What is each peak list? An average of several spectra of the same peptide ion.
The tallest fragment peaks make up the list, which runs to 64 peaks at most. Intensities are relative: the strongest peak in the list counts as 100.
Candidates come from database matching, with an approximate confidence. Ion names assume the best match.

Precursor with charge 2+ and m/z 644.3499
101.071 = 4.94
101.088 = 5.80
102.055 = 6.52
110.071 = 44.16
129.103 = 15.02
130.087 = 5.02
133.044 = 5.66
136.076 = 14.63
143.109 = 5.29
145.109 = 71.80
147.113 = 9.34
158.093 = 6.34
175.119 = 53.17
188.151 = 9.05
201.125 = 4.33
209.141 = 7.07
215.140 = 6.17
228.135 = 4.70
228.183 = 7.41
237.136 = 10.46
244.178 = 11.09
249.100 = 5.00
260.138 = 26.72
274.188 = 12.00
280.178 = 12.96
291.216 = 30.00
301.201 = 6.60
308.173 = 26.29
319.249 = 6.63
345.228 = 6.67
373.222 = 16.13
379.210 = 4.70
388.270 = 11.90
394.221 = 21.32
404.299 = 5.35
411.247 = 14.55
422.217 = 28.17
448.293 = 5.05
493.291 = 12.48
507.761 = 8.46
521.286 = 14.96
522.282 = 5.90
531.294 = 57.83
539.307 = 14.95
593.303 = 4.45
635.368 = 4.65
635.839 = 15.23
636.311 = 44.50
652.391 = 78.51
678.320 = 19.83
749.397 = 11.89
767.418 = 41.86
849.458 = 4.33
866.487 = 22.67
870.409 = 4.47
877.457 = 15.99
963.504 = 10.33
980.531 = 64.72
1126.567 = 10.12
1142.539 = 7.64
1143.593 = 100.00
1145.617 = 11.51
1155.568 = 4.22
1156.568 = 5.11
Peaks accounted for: {"y1 +R": 175.119, "y2 +V": 274.188, "y3 +H": 411.247, "y4 +Q": 539.307, "y5 +I": 652.391, "y6 +D": 767.418, "y7 +V": 866.487, "y8 +N": 980.531, "b1 +(itraq4)-Y": 308.173, "b2 +N": 422.217, "b3 +V": 521.286, "b4 +D": 636.311, "b5 +I": 749.397, "b6 +Q": 877.457, "b7++ +H": 507.761, "y1-NH3": 158.093, "y4-NH3": 522.282, "y7-NH3": 849.458, "y8-NH3": 963.504, "a1": 280.178, "a2": 394.221, "a3": 493.291, "precursor-NH3++": 635.839, "internal HV-CO": 209.141, "internal HV": 237.136, "internal IQH": 379.210, "immonium Q": 101.071, "immonium H": 110.071, "immonium Y": 136.076, "cleaved tag": 145.109}
Peptide: (itraq4)-YNVDIQHVR
Match confidence: 99%
Mods: an iTRAQ 4-plex tag on the N-terminus
Monoisotopic mass: 1286.6853 Da
Backbone bonds with an ion: 8 of 8

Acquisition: The sample was prepared from Plasmodium falciparum. How were the ions fragmented? By HCD.